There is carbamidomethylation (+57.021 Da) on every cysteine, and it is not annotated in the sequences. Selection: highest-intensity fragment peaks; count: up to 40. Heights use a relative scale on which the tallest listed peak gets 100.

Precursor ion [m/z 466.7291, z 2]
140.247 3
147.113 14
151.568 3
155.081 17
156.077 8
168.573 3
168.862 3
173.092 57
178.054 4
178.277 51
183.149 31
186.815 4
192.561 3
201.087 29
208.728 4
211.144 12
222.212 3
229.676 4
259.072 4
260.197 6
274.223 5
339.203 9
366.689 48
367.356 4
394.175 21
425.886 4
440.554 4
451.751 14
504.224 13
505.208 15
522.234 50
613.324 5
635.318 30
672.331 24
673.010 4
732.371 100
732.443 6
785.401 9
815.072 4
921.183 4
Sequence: AEPIQCSK
Posterior probability: 0.99
Modified residues: only the fixed ones
Elemental formula: C38H65N11O14S
Cleavages seen: 5 of 7
Organism: Homo sapiens
Observed mass: 931.444 Da
Peak annotations: 147.11 y1, 173.09 a2, 183.15 internal PI-28, 201.09 b2, 211.14 internal PI, 339.20 internal PIQ, 366.69 y6^2, 394.18 y3, 504.22 y4-18, 505.21 y4-17, 522.23 y4, 635.32 y5, 732.37 y6

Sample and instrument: The study covers Homo sapiens and Mus musculus. Sample conditions: genotype: JMJD5 wild type. Digest: trypsin. Instrument: Orbitrap Fusion Lumos; fragmentation: HCD.